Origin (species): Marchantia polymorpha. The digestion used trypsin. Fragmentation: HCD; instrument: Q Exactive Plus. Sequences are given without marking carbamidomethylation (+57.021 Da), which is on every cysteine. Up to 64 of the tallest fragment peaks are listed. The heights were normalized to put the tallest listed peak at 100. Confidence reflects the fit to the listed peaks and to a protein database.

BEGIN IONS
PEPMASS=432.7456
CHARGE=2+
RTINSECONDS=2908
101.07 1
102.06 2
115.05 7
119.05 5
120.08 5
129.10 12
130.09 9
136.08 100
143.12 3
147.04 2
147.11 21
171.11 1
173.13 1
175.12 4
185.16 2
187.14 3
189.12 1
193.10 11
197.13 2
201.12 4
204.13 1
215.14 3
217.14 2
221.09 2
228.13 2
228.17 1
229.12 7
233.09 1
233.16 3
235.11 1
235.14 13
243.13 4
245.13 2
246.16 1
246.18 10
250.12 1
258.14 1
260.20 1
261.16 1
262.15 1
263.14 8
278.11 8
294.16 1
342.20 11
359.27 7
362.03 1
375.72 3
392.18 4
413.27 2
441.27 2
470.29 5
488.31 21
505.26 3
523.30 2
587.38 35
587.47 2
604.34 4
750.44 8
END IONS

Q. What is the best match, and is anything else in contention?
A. GGYVELVK (high)

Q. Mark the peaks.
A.
- y1, 147.11
- y2, 246.18
- y3, 359.27
- y4, 488.31
- y5, 587.38
- y6, 750.44
- y6^2+, 375.72
- b2, 115.05
- b3, 278.11
- y1-H2O, 129.10
- y1-NH3, 130.09
- y2-H2O, 228.17
- y4-H2O, 470.29
- a3, 250.12
- int. GY-CO, 193.10
- int. VE-CO, 201.12
- int. EL-CO, 215.14
- int. GY, 221.09
- int. VE, 229.12
- int. YV-CO, 235.14
- int. EL, 243.13
- int. YV, 263.14
- int. VEL, 342.20
- int. YVE, 392.18
- int. VELV, 441.27
- int. YVEL, 505.26
- imm E, 102.06
- imm Y, 136.08

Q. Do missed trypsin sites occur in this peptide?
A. There are none.

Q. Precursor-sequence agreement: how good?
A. theoretical_mz=432.7449; error=+1.6 ppm.

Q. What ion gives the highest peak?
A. m/z 136.08 is assigned as imm Y, that is, the immonium ion of tyrosine.

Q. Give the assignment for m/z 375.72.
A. m/z 375.72 = y6^2+; the last 6 residues (YVELVK), charge 2+.